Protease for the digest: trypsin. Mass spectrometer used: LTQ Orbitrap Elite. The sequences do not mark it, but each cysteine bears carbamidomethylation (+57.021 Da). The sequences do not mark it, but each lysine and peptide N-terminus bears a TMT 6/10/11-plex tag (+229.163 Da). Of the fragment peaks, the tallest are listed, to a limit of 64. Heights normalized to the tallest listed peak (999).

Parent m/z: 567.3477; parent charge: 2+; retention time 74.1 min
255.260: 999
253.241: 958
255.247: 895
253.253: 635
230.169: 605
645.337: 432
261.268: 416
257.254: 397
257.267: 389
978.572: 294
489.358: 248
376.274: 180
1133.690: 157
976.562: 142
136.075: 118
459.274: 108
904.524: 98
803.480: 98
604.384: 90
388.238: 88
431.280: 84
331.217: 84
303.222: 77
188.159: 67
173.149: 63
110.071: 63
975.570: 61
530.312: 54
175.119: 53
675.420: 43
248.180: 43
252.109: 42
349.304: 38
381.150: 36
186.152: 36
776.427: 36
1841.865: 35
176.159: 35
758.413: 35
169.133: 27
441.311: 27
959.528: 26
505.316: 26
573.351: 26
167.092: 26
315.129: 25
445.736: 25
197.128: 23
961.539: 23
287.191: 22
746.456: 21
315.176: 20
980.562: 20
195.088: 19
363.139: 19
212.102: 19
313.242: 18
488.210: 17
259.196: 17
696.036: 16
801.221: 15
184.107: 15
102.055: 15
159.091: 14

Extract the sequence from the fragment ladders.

Taking the precursor at m/z 567.3477 with its charge of 2+, we get a neutral mass of 1132.681 Da.

Reading the y ions from the C-terminus, with water plus a proton (19.018) as the start:
y1 376.274: +357.256 = K(+229.16)
y2 489.358: +113.084 = L/I
y3 604.384: +115.026 = D
y4 675.420: +71.036 = A
y5 746.456: +71.036 = A
Gap from the last y ion to MH+: 387.23 = a gap that fits A + S, or G + T, after taking off the terminal +229.16 (order open)

b fragments, read from the N-terminus, starting with one proton (1.007):
b2 388.238: +387.231 = a gap that fits A + S, or G + T, after taking off the terminal +229.16 (order open)
b3 459.274: +71.036 = A
b4 530.312: +71.038 = A
b5 645.337: +115.025 = D
Last b -> MH+ - H2O (whole peptide): 470.34 = a gap that fits K(+229.16) + L/I (order open)

Result: (387.231 Da)AADLK, incomplete where a mass is shown. I and L are not distinguished.

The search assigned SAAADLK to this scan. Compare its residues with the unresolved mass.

(+229.16)-SA accounts for the 387.231 gap (calc. 387.232).
Peptide mass: 1132.686 Da (calculated).

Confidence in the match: 0.98
Peak identities:
- 230.17: intact tag
- 645.34: b5
- 489.36: y2
- 376.27: y1
- 1133.69: precursor
- 459.27: b3
- 604.38: y3
- 388.24: b2
- 431.28: a3
- 530.31: b4
- 675.42: y4
- 746.46: y5